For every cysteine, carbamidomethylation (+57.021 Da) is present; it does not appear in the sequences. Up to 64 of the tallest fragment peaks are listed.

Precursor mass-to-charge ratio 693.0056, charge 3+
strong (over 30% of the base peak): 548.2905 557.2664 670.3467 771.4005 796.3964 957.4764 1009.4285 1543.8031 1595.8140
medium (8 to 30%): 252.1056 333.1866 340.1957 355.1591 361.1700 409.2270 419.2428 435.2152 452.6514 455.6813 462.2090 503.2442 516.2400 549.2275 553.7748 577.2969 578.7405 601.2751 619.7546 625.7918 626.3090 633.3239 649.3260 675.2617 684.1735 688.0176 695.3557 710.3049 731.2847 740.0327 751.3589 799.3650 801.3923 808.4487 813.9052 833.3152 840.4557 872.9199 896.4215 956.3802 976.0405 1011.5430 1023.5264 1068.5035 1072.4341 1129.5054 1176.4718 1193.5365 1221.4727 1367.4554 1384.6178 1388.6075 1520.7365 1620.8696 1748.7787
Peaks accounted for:
  557.2664 y5
  670.3467 y6 +I
  771.4005 y7 +T
  957.4764 y8 +W
  1388.6075 y12
  751.3589 y13++ +L
  1520.7365 b13
  1068.5035 y9-H2O
Hits: {"LGYLELGNMEWTISDHAK": 0.90}
Chemical formula: C93H141N23O29S
Precursor error: -1.8 ppm
Explained intensity: 22%
Backbone bonds with an ion: 6 of 17
Observed mass: 2075.995 Da
Stretches of unproven order: L1-E5, G7-E10, S14-K18

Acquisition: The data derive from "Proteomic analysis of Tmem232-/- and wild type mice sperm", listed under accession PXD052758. The sample under study is from Mus musculus. Recorded for this sample: material: sperm from caudal epididymis; time: 8 weeks old; multiplexed genotypes: Tmem232 knockout and wild type. Peptides were generated by digestion with trypsin. Source instrument: timsTOF Pro. Processing: isotope clusters collapsed and converted to charge 1; other peaks left as measured.